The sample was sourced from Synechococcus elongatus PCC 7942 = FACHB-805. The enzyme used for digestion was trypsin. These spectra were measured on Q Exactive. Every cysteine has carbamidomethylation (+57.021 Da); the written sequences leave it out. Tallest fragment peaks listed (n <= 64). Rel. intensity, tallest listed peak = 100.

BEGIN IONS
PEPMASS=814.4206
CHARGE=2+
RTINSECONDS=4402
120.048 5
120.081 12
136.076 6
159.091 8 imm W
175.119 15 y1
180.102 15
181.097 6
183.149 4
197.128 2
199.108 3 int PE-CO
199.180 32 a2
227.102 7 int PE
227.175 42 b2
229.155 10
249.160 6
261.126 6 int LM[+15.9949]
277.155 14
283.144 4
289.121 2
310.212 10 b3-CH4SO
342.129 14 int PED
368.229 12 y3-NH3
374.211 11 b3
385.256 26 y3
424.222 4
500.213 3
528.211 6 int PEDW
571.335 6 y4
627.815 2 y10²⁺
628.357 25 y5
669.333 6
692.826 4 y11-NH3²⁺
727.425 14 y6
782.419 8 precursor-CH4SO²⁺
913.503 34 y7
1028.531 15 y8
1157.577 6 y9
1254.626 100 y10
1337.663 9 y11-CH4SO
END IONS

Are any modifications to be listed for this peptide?
Yes, it has oxidation on M3.

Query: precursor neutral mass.
1626.827 Da, i.e. (m/z − 1.00728) × 2.

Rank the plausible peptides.
* ILM[+15.9949]PEDWVGWPLR, 99%

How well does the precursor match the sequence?
The expected m/z is 814.4187, making the error +2.3 ppm.

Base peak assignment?
Peak at m/z 1254.626, assigned y10: the last 10 residues (PEDWVGWPLR), charge 1+.

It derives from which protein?
NAD(P)H-quinone oxidoreductase subunit J (ndhJ, Q31P07), residues 145 to 157; number of other genes with the same peptide: 1.